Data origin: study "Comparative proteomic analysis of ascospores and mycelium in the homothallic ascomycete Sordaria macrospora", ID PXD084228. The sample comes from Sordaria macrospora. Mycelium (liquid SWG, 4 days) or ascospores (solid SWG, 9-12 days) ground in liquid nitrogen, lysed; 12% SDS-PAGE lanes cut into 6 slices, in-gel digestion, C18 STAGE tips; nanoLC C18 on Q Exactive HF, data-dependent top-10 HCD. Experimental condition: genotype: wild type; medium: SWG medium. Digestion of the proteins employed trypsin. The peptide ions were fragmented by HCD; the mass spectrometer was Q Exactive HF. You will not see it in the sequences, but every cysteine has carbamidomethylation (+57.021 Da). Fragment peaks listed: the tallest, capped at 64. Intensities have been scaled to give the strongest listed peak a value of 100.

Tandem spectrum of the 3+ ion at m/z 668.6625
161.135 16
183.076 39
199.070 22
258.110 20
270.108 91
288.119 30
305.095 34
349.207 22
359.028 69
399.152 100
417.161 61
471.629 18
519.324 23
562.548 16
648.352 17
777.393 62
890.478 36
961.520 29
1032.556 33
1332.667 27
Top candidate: [Acetyl]-SASEVQEGAAAALEEVATTK
Match confidence: fairly high
Formula: C83H138N22O35
Calculated mass: 2002.9695 Da
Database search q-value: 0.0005
Taxon: Sordaria macrospora
Order taken from the database: S1-S3, V5-A10, E15-A17, T18-K20
Peaks accounted for: 349.207 [y3 +TTK], 648.352 [y6 +EVA], 777.393 [y7 +E], 890.478 [y8 +L], 961.520 [y9 +A], 1032.556 [y10 +A], 288.119 [b3 +[Acetyl]-SAS], 417.161 [b4 +E], 183.076 [b2-H2O], 270.108 [b3-H2O], 399.152 [b4-H2O], 258.110 [internal QE]